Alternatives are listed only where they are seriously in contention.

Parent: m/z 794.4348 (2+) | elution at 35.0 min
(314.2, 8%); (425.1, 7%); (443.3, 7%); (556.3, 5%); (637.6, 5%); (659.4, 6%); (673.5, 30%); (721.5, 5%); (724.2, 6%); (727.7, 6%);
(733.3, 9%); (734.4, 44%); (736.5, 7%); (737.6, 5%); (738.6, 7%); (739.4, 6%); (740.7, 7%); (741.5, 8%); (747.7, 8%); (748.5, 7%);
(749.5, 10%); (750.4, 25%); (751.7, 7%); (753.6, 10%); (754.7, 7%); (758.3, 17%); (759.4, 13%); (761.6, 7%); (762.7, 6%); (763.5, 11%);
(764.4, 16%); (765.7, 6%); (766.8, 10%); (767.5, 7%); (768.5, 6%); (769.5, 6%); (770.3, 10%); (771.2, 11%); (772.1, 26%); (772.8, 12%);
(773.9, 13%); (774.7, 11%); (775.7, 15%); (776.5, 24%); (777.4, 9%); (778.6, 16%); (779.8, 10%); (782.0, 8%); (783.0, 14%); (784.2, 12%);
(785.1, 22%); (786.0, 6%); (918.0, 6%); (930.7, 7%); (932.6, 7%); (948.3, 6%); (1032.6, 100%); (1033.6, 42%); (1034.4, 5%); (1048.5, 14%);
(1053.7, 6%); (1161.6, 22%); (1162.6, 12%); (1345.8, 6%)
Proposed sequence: LEALEPFEAAEIKK, probability 99%
Elemental formula: C73H118N16O23 | Monoisotopic mass: 1586.8556 Da | Intensity explained: 30% | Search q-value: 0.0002 | Organism: Staphylococcus aureus | Measured neutral mass: 1586.855 Da | Stretches of unproven order: L1-E2, P6-E8, A9-K14
Peak identities: 314.2: b3 | 556.3: b5 | 659.4: y6 | 673.5: y12++ | 770.3: y7-H2O | 1032.6: y9 | 1033.6: y9 13C | 1161.6: y10 | 1162.6: y10 13C | 1345.8: y12

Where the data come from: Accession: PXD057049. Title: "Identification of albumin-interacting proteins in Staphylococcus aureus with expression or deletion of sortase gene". The origin of the sample is Staphylococcus aureus. The sample: genotype: wild type; treatment: albumin bait; extract: albumin pull-down. Digestion: trypsin. Spectra were acquired by CID fragmentation; the instrument was LTQ Orbitrap Elite. The fragment scans are low resolution (about ±0.5 m/z).